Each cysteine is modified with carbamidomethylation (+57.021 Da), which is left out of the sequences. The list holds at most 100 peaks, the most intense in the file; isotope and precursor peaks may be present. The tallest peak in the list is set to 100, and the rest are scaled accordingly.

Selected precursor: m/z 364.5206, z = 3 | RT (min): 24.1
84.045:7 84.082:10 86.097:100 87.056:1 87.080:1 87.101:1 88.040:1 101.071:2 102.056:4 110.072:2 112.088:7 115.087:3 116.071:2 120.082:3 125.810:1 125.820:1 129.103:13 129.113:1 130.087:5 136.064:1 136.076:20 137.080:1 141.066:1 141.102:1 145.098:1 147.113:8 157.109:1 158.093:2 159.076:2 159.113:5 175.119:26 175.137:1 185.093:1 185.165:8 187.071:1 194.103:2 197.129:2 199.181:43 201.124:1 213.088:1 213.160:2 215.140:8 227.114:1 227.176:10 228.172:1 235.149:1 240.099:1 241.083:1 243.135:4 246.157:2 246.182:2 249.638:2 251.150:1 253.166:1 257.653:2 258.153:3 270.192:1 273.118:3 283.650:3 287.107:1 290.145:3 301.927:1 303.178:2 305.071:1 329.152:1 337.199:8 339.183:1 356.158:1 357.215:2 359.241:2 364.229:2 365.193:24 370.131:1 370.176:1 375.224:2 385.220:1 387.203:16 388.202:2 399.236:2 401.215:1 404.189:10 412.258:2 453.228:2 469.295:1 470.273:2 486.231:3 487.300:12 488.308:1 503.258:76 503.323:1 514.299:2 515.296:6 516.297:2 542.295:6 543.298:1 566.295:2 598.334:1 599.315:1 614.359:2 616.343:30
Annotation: no assignments
Candidates: no reliable match

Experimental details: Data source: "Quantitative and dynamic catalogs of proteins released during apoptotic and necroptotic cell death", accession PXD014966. The biological material was derived from Homo sapiens. Experimental condition: time: 7 h; method: label-free. The protease used was trypsin. Note that fragmentation was by HCD.